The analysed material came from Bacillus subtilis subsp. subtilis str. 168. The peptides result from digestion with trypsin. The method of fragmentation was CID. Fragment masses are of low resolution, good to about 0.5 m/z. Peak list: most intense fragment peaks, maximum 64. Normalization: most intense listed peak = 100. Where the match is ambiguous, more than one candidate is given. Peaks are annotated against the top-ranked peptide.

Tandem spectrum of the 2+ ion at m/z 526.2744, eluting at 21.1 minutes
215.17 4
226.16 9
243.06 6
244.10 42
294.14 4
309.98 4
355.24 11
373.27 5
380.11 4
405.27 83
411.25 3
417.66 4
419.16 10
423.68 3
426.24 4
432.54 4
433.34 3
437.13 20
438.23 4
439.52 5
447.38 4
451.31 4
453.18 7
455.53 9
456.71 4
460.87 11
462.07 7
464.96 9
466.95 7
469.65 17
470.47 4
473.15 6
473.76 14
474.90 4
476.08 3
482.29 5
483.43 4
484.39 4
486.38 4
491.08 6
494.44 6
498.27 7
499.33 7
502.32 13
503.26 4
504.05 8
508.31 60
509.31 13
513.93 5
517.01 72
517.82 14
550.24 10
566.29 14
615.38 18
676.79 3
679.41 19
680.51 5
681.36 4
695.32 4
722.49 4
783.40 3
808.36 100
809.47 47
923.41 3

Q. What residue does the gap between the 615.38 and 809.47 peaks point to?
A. Taking the difference yields 194.09, in agreement with histidine (H) with carbamidomethylation, residue mass 194.08.

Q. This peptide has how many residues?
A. 8 residues.

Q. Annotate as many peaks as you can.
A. y2 +PK (244.10) | y3 +E (373.27) | y4 +E (502.32) | y5 +I (615.38) | y6 +H[+57.0215] (809.47) | y6(2+) (405.27) | y7(2+) +E (469.65) | b2 +IE (243.06) | b3 +H[+57.0215] (437.13) | b4 +I (550.24) | b5 +E (679.41) | b6 +E (808.36) | y2-H2O (226.16) | y3-H2O (355.24) | y7-H2O(2+) (460.87) | b3-H2O (419.16) | a2 (215.17) | precursor-H2O(2+) (517.01) | b3 isotope (438.23) | y4 isotope (503.26) | b5 isotope (680.51)

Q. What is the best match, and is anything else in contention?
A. IEH[+57.0215]IEEPK
How sure: 90%

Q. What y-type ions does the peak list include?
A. y2, y3, y4, y5, y6 and y7.

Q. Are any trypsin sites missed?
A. Zero.